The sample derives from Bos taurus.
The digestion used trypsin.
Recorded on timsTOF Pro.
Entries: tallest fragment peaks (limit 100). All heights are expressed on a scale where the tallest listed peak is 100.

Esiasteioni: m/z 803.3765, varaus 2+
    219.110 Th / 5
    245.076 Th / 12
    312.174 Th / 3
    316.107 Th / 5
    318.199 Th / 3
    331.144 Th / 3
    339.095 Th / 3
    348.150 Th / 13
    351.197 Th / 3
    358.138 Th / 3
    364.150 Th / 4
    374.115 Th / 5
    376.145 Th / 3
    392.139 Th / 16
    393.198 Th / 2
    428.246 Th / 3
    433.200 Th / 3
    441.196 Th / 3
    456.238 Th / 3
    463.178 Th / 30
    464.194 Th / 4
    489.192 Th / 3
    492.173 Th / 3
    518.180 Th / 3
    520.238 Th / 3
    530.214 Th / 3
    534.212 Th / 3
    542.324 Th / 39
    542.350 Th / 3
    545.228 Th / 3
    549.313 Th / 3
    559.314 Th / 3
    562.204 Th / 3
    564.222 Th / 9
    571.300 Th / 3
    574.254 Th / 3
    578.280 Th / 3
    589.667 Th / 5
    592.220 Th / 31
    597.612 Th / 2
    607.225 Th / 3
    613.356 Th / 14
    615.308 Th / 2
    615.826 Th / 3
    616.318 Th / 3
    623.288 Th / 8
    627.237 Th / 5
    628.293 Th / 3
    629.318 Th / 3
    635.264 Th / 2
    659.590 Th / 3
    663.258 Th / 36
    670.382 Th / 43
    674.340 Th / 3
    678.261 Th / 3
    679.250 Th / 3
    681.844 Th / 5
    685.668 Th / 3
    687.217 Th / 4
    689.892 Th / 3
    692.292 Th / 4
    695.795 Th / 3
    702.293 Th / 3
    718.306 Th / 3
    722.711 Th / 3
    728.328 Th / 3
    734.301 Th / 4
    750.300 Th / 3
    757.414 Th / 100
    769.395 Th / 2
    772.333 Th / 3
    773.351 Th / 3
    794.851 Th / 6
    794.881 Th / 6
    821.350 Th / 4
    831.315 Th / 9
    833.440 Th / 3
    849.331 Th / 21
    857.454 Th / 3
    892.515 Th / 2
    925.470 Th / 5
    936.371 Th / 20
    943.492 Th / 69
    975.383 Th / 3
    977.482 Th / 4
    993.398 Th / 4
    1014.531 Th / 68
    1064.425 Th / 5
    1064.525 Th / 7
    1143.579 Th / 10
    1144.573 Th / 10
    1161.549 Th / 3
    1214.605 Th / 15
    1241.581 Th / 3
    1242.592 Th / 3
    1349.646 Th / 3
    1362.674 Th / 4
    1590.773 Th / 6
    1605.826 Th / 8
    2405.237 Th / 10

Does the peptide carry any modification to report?
No reportable modification.

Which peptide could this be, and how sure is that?
DEFAEAWSGAPQGLK - secure

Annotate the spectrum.
219.110: internal FA
245.076: b2
348.150: internal EFA
364.150: a3
392.139: b3
428.246: y4-NH3
463.178: b4
542.324: y5
564.222: a5
592.220: b5
613.356: y6
635.264: a6
663.258: b6
670.382: y7
757.414: y8
794.851: precursor-NH3^2
831.315: b7-H2O
849.331: b7
925.470: y9-H2O
936.371: b8
943.492: y9
975.383: b9-H2O
993.398: b9
1014.531: y10
1064.425: b10
1143.579: y11
1144.573: y11 iso1
1214.605: y12